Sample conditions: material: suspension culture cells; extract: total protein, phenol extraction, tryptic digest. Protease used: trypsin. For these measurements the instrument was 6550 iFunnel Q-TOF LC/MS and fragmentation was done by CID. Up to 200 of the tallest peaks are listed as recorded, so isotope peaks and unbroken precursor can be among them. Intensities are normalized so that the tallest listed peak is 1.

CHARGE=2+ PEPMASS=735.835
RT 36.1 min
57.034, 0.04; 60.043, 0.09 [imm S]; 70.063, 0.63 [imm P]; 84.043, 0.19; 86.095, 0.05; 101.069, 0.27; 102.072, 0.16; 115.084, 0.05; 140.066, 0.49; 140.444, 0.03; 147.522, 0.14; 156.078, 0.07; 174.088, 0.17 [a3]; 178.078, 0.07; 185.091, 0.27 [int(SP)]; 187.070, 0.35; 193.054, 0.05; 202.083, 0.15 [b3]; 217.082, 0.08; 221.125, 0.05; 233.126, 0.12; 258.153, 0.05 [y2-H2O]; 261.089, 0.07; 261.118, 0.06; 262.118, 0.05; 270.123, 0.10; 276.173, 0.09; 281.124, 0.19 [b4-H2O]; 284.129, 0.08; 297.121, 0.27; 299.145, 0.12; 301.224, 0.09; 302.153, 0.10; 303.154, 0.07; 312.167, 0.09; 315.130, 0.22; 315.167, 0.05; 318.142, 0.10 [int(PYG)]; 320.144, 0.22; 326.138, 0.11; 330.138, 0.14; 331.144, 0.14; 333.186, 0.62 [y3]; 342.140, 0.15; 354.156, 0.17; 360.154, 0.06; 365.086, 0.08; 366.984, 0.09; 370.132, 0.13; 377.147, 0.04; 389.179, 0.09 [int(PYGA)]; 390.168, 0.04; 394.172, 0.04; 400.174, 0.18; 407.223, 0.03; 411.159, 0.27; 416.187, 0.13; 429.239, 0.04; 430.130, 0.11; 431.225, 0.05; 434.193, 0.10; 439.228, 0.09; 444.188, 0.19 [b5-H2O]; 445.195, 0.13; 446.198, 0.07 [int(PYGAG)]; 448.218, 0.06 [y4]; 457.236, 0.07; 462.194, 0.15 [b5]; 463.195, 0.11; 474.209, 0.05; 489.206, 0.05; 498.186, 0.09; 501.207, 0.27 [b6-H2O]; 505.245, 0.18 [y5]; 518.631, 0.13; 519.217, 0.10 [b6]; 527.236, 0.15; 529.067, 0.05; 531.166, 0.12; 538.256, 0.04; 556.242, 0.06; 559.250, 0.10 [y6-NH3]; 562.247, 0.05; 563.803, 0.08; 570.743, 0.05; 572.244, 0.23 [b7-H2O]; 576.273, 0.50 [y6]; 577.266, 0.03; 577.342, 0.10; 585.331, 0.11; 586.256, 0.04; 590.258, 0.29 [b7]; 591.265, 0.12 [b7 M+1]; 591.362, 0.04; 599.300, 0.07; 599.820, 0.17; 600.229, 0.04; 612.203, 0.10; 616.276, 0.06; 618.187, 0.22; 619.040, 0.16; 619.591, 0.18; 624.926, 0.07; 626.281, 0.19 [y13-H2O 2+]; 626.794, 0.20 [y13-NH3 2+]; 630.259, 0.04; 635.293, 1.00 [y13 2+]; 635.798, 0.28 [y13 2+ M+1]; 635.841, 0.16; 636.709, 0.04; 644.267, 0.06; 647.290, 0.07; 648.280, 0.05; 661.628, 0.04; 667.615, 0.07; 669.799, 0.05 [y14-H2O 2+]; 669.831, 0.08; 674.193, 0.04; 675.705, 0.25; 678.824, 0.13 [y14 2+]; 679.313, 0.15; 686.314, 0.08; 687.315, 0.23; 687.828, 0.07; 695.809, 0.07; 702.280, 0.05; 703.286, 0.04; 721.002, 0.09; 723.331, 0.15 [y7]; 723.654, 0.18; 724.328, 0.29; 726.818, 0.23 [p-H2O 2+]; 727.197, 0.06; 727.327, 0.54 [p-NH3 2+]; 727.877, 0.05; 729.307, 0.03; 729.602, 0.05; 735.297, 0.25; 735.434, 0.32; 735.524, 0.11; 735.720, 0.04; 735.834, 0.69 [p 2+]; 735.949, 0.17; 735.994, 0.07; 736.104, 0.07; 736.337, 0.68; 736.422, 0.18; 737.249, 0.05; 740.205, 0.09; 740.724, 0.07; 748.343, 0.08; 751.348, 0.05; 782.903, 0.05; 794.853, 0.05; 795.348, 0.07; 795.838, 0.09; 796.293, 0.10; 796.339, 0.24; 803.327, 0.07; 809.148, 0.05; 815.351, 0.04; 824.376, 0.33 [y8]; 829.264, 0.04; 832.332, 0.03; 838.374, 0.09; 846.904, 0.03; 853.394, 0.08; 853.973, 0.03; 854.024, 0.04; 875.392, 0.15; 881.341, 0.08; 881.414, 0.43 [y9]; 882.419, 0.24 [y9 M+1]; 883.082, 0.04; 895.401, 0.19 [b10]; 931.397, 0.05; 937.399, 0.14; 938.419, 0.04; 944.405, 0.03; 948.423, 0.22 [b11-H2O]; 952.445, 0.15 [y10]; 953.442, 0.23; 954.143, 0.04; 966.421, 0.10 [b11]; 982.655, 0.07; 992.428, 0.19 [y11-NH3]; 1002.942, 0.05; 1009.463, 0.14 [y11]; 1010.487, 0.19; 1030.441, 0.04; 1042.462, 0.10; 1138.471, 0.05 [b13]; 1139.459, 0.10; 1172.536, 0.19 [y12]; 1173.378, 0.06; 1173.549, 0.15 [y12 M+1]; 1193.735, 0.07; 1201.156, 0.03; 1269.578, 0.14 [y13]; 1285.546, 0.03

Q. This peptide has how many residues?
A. Peptide length = 16 residues.

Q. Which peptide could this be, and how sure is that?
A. GGSPYGAGTFAGDGTR (prob. 0.99)